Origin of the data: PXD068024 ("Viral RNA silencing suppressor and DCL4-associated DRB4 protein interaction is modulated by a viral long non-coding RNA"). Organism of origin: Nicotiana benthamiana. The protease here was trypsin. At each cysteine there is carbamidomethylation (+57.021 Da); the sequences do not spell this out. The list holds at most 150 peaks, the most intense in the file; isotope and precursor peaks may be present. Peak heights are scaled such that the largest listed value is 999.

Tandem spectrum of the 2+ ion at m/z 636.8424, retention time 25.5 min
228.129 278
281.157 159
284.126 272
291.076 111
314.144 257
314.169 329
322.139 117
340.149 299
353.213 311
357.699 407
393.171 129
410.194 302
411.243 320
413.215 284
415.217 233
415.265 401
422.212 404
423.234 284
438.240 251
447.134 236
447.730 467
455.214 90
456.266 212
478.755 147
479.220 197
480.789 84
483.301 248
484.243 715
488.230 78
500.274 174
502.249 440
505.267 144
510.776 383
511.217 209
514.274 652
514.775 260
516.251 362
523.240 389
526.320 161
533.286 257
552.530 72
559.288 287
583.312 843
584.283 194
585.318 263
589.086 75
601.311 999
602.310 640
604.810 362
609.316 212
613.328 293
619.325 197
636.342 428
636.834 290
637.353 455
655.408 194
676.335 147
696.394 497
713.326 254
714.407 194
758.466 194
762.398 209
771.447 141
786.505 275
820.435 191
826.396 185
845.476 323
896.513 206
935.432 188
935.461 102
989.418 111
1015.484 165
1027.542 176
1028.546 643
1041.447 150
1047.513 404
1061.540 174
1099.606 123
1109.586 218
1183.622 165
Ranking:
1. LAETSVINQAVGA - confident, 99%
Mods: none
Molecular formula: C54H93N15O20
Bond coverage: 7 of 12
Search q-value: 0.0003
Observed mass: 1271.670 Da
Peak annotations: b6 (601.311); b6-H2O (583.312); b5-H2O (484.243); b6 iso1 (602.310); b7-H2O (696.394); b5 (502.249); b3 (314.169); y6 (559.288); NQAV internal (413.215); NQA internal (314.144); b4 (415.217); b11-NH3 (1109.586); b7 (714.407); b10 (1027.542); b12 (1183.622); y8 (771.447)